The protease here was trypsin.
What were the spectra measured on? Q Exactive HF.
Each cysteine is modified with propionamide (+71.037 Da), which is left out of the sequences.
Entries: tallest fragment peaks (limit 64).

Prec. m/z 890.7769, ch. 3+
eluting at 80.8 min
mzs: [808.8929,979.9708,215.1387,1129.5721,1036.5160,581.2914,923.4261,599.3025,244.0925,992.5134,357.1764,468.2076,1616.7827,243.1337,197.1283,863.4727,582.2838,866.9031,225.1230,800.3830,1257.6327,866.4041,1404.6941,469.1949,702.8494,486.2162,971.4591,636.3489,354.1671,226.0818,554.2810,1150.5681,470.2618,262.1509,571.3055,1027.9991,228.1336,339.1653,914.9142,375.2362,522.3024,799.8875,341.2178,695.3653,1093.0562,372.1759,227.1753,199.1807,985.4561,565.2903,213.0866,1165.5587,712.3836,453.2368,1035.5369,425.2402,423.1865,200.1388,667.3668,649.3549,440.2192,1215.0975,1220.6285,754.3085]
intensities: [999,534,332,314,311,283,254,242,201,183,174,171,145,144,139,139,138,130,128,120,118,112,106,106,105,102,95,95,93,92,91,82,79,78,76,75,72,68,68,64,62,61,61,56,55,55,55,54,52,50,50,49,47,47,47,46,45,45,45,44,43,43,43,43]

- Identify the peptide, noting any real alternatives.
  * EIENLILNDPDFQHENLNFLSR - 99%

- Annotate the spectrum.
  262.1509  y_2
375.2362  y_3
522.3024  y_4
636.3489  y_5
863.4727  y_7
992.5134  y_8
1129.5721  y_9
565.2903  y_9++
1257.6327  y_10
1404.6941  y_11
702.8494  y_11++
1616.7827  y_13
808.8929  y_13++
866.4041  y_14++
923.4261  y_15++
979.9708  y_16++
1036.5160  y_17++
1093.0562  y_18++
243.1337  b_2
372.1759  b_3
486.2162  b_4
599.3025  b_5
712.3836  b_6
799.8875  y_13-H2O++
800.3830  y_13-NH3++
914.9142  y_15-NH3++
971.4591  y_16-NH3++
1027.9991  y_17-NH3++
225.1230  b_2-H2O
354.1671  b_3-H2O
468.2076  b_4-H2O
469.1949  b_4-NH3
581.2914  b_5-H2O
695.3653  b_6-NH3
215.1387  a_2
571.3055  a_5
199.1807  int(LI-CO)
200.1388  int(NL-CO)
213.0866  int(DP)
226.0818  int(EN-H2O)
227.1753  int(LI)
228.1336  int(NL)
244.0925  int(EN)
339.1653  int(IEN-H2O)
341.2178  int(NLI)
357.1764  int(IEN)
470.2618  int(IENL)
866.9031  y_14++ isotope

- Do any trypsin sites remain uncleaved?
  No.

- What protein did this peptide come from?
  Peroxisomal acyl-coenzyme A oxidase 1 (ACOX1, Q3SZP5), residues 35 to 56.

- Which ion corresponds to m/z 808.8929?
  m/z 808.8929 is assigned as y_13++, that is, the last 13 residues (PDFQHENLNFLSR), charge 2+.